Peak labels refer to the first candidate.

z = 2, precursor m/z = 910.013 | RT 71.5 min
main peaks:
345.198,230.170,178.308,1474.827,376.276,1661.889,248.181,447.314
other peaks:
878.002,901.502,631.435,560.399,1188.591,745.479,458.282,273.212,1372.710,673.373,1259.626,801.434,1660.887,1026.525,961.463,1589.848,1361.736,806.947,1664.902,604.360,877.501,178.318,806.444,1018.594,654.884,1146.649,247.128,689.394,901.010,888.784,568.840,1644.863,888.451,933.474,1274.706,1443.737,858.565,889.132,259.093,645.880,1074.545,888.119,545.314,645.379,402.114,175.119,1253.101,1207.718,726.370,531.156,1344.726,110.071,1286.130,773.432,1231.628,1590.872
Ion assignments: y1+ 376.28 | y2+ 447.31 | y3+ 560.40 | y4+ 631.44 | y5+ 745.48 | y6+ 858.57 | y7+ 1018.59 | y8+ 1146.65 | y9+ 1274.71 | y10+ 1361.74 | y11+ 1474.83 | b1+ 345.20 | b2+ 458.28 | b3+ 545.31 | b4+ 673.37 | b5+ 801.43 | b6+ 961.46 | b7+ 1074.55 | b8+ 1188.59 | b9+ 1259.63 | b10+ 1372.71 | b11+ 1443.74 | y10-NH3+ 1344.73 | a4+ 645.38 | a5+ 773.43 | a6+ 933.47 | a9+ 1231.63 | prec-H2O++ 901.01 | prec-NH3++ 901.50 | intact tag 230.17
Hits:
#1 (+229.16)-N(+0.98)LSQQC(+57.02)LNALAK(+229.16), probability 0.99
Modified residues: a TMT 6/10/11-plex tag on the N-terminus, deamidation on N1, carbamidomethylation on C6 and a TMT 6/10/11-plex tag on K12
Elemental formula: C72[13C]8H137N19[15N]2O24S
Calculated mass: 1818.0075 Da
Matched intensity: 57%
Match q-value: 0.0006
Measured neutral mass: 1818.011 Da
Stretches of unproven order: none

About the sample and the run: Source organism: Arabidopsis thaliana. Conditions of this sample: strain: Col-4; material: seedlings; genotype: wild type; medium: half-strength Murashige and Skoog, 1% sucrose, agar; fraction: 5. Protease for the digest: trypsin. For these measurements the instrument was Orbitrap Fusion Lumos and fragmentation was done by HCD.